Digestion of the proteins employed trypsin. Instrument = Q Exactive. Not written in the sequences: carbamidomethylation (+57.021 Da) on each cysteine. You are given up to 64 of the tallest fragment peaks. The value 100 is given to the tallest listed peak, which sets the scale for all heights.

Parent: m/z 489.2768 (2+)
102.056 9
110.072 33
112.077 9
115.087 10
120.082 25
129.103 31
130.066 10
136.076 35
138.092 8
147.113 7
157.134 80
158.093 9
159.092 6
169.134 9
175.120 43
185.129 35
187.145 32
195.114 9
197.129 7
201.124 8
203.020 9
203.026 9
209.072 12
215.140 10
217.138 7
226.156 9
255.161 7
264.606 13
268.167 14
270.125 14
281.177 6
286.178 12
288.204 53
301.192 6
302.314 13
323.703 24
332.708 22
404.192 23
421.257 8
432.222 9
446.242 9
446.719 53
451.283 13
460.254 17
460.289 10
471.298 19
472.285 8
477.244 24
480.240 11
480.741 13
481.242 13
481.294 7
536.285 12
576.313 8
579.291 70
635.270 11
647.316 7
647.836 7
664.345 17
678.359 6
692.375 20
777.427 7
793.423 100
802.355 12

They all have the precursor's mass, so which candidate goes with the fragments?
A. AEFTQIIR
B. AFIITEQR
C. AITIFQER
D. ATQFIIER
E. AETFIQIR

Answer: C, AITIFQER.

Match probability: 99%
Annotation: imm. E at 102.056, imm. F at 120.082, a_2 at 157.134, y_1-17 at 158.093, y_1 at 175.120, b_2 at 185.129, b_3-18 at 268.167, b_3 at 286.178, y_3 at 432.222, y_4 at 579.291, y_5 at 692.375, y_6 at 793.423